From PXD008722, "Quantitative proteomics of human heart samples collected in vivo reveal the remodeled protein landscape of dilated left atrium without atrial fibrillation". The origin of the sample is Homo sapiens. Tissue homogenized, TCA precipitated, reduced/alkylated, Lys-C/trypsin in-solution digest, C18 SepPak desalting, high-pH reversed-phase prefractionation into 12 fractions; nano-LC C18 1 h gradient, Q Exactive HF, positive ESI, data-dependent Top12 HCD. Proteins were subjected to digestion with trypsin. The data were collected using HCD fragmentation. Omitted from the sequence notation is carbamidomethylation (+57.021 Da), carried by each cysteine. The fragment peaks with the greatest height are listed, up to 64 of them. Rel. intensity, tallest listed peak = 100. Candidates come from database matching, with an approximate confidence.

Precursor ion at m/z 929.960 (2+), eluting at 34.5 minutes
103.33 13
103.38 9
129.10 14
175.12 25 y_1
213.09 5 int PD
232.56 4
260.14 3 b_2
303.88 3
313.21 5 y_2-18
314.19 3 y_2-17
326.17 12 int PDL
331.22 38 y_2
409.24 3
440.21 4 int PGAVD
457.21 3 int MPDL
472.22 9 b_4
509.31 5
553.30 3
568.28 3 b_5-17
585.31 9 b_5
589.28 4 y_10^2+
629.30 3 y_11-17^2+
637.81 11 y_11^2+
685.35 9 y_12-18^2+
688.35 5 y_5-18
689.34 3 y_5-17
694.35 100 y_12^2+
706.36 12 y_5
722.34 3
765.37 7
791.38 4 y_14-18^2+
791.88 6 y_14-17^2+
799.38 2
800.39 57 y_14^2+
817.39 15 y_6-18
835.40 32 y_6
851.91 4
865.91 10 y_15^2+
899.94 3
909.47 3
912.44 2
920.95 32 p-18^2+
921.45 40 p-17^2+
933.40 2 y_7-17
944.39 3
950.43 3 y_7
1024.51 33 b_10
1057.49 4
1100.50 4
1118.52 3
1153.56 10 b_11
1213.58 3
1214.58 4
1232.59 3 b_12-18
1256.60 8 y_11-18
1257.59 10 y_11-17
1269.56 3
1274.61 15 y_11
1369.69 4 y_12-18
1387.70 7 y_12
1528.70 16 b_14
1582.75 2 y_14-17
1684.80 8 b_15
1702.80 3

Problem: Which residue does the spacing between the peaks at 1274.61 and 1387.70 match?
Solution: A difference of 113.09 is observed; it matches leucine or isoleucine (L/I), residue mass 113.08.

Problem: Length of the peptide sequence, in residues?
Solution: Number of residues: 16.

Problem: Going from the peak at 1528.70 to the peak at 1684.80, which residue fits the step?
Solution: Gap: 156.10 | Match: arginine (R) | Residue mass: 156.10

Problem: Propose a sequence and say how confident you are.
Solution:
* KMPDLPGAVDEPYDRR - 0.99

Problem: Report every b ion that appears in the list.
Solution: b2, b4, b5, b10, b11, b14 and b15.

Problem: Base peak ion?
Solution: At m/z 694.35 the ion is y_12^2+, which denotes the last 12 residues (LPGAVDEPYDRR), charge 2+.

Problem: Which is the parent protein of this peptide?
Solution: Kynurenine--oxoglutarate transaminase 1 (KYAT1, Q16773), residues 350 to 365.